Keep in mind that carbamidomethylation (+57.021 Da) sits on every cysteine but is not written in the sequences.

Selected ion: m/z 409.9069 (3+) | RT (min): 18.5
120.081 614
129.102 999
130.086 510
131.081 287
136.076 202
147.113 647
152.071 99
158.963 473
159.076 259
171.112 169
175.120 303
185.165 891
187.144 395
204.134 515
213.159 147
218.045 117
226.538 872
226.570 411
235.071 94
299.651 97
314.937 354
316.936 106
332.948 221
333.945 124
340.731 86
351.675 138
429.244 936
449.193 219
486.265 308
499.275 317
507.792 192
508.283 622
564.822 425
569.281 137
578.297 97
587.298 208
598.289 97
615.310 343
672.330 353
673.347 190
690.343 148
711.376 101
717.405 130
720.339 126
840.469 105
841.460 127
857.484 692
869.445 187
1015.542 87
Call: VLGTPSREQIK, near certain
Mods: none; Calculated monoisotopic mass: 1226.6983 Da; Precursor error: +0.5 ppm; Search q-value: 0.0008; Precursor neutral mass: 1226.699 Da; Residues whose order the peaks leave open: G3-T4, P5-E8, Q9-I10
Identified fragments: 129.10: y1-18 | 429.24: y7(2+) | 185.17: a2 | 857.48: y7 | 147.11: y1 | 508.28: y9(2+) | 130.09: y1-17 | 564.82: y10(2+) | 499.28: y9-18(2+) | 213.16: b2 | 840.47: b8 | 711.38: int. PSREQI | 1015.54: y9

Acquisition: The biological material was derived from Fomitopsis pinicola. Proteins were digested with trypsin. The mass spectrometer used for acquisition was Orbitrap Exploris 480.